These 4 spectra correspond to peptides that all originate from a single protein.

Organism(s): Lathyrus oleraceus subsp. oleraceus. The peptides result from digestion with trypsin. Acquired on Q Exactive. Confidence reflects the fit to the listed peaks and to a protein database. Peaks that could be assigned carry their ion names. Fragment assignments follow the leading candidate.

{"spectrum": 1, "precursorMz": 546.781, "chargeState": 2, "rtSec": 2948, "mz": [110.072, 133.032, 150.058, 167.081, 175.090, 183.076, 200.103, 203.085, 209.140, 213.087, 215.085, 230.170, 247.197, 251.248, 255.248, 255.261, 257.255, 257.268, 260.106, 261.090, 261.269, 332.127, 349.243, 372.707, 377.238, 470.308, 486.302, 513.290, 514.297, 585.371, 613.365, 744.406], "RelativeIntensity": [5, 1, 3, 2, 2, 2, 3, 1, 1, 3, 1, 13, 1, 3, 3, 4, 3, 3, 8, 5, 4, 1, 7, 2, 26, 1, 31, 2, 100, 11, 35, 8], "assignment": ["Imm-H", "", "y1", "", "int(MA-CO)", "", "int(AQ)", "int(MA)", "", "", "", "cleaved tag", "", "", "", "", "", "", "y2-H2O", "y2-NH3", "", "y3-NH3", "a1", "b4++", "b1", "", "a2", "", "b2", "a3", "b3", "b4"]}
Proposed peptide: [TMT6plex]-FHVMAQM (strong)

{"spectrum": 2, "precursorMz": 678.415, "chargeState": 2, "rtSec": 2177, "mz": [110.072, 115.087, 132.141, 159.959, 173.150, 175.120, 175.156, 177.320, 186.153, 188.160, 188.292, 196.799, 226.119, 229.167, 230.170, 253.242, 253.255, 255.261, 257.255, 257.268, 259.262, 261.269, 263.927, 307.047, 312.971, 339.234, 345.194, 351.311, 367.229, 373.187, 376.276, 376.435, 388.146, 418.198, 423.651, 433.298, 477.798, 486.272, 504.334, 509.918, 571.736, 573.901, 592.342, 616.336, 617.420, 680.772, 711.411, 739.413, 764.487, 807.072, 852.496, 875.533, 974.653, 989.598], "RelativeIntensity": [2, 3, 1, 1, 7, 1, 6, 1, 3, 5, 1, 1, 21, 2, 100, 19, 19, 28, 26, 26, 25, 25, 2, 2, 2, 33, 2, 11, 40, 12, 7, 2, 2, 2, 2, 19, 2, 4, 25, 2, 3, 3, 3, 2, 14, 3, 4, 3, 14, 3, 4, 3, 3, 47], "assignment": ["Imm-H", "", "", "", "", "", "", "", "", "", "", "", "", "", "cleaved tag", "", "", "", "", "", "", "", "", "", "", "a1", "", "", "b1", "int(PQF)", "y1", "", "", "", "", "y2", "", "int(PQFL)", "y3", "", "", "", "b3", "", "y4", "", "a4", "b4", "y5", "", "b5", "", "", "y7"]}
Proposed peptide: [TMT6plex]-HPQFLAGK[TMT6plex] (very strong)

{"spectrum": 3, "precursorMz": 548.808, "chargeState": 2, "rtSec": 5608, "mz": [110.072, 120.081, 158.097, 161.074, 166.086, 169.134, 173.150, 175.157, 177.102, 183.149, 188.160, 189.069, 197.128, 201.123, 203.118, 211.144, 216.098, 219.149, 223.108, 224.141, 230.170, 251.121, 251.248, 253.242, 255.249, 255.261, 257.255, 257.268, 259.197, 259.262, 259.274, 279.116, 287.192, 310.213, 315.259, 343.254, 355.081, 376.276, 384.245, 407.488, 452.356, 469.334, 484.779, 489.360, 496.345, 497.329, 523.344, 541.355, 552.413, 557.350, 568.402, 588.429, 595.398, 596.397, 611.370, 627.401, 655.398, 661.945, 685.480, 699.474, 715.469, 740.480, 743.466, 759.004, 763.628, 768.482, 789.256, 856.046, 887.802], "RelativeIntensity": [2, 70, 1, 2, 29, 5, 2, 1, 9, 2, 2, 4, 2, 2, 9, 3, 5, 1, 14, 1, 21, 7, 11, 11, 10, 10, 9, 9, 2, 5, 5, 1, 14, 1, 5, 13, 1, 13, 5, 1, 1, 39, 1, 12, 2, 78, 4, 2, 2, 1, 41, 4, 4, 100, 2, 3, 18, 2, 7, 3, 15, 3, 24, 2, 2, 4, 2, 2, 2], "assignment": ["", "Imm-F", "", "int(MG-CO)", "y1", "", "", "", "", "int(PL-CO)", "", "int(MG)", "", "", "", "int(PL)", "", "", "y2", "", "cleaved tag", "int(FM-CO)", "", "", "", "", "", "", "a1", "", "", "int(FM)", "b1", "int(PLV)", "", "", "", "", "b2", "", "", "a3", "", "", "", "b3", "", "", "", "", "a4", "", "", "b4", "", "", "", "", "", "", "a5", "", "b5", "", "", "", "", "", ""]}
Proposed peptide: [TMT6plex]-GPLVFMGF (very strong)

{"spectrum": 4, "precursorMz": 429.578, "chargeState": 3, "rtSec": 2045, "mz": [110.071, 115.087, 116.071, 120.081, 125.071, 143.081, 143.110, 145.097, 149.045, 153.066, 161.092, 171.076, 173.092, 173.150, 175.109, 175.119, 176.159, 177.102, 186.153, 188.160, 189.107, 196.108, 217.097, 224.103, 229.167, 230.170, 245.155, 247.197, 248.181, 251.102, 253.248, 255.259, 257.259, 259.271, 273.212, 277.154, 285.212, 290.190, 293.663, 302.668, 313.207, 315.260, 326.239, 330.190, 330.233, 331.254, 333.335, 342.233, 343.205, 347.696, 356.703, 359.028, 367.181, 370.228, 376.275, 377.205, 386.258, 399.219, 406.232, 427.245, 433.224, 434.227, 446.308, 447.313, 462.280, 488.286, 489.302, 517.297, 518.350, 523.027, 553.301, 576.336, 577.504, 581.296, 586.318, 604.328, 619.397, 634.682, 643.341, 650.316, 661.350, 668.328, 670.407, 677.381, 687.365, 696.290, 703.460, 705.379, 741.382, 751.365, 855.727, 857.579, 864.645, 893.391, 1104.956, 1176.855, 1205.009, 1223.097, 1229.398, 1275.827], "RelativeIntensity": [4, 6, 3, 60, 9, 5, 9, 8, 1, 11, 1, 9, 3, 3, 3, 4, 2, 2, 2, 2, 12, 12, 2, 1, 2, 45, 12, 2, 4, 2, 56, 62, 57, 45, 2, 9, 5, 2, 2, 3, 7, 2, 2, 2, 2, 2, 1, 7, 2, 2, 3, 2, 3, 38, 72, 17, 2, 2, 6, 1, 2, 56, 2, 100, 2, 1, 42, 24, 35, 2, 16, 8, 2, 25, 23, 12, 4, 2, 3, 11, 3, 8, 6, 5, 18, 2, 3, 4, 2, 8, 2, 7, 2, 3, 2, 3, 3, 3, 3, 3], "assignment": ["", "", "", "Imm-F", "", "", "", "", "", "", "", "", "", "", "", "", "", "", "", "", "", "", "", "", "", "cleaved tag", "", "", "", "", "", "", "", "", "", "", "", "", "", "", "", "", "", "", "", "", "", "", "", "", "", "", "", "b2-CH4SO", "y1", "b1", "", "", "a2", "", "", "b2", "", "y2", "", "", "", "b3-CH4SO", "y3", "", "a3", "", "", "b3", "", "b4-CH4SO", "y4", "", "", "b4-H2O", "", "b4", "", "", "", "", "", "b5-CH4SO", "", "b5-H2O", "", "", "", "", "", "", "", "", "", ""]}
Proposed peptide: [TMT6plex]-M[Oxidation]GFSTAAK[TMT6plex] (very strong)

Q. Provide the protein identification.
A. Cupin type-1 domain-containing protein (KIW84_024656, A0A9D5BCZ9, Pisum sativum).

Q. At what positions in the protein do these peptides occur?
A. FHVMAQM (341-347), GPLVFMGF (352-359), MGFSTAAK (357-364), HPQFLAGK (367-374).

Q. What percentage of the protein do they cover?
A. 3% (28 of 822 residues).